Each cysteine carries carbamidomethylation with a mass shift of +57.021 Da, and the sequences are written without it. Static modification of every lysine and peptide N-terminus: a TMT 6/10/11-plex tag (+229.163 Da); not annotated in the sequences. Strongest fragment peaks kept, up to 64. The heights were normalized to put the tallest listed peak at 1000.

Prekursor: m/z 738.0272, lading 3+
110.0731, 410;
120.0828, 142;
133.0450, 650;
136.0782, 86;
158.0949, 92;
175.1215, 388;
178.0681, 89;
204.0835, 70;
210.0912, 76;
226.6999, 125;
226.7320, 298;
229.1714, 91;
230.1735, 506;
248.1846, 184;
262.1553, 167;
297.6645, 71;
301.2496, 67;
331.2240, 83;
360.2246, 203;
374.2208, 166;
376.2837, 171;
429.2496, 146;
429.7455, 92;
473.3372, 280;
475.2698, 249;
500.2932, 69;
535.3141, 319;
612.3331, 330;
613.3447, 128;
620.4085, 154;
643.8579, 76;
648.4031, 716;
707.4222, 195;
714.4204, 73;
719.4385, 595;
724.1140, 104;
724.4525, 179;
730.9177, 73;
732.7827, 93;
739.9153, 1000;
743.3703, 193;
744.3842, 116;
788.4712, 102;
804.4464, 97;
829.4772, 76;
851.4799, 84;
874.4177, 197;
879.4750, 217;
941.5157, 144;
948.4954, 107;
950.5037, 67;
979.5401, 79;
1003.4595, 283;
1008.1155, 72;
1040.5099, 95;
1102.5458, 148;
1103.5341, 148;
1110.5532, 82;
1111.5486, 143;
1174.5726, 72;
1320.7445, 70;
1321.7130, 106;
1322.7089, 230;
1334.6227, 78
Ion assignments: {"175.12": "y1", "374.22": "y4", "475.27": "y5", "612.33": "y6", "743.37": "y7", "874.42": "y8", "1003.46": "y9", "1102.55": "y10", "331.22": "b1", "535.31": "b3", "648.40": "b4", "719.44": "b5", "879.48": "b6", "1110.55": "b8", "158.09": "y1-17", "297.66": "y6-18^2", "620.41": "a4", "851.48": "a6", "110.07": "imm H", "120.08": "imm F", "133.05": "imm C(cam)", "230.17": "whole tag", "613.34": "y6 isotope", "744.38": "y7 isotope", "1103.53": "y10 isotope"}
Best match: TFGLACCAVEMMHTGAAR (confidence 0.99)
Modifications: only the fixed ones
Molecular formula: C89[13C]4H151N26[15N]O27S4
Precursor error: +15.2 ppm
Backbone bonds with an ion: 13 of 17
Source protein: NADH dehydrogenase [ubiquinone] iron-sulfur protein 7, mitochondrial (At5g11770, Q42577)
Peptide ends: one end was not made by the enzyme

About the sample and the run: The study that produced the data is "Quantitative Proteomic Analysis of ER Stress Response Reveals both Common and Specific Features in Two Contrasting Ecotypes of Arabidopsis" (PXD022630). Derived from Arabidopsis thaliana. The protease here was trypsin. For these measurements the instrument was Q Exactive and fragmentation was done by HCD.